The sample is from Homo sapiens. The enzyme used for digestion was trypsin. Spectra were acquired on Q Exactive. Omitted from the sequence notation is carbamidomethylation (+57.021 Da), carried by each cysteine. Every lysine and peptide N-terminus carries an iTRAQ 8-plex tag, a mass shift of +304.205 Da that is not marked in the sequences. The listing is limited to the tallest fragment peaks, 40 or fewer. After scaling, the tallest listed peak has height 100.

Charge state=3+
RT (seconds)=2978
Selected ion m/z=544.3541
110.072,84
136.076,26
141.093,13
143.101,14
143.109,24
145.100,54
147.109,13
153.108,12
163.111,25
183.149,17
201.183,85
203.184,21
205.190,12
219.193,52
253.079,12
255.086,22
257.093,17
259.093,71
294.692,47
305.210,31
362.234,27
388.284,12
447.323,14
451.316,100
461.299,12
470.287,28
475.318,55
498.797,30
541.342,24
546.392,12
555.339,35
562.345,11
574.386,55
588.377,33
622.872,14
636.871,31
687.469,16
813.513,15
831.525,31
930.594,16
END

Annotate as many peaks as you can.
imm H = 110.072 | y2++ = 294.692 | cleaved tag = 305.210 | b1 = 362.234 | a2 = 447.323 | y1 = 451.316 | b2 = 475.318 | a3 = 546.392 | b3 = 574.386 | y2 = 588.377 | b4 = 687.469 | b6-H2O = 813.513 | b6 = 831.525 | b7 = 930.594

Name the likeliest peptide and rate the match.
GLVLSGVLHK - firm

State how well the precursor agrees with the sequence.
The computed m/z is 544.3537; the error is therefore +0.8 ppm.

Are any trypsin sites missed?
No site was missed.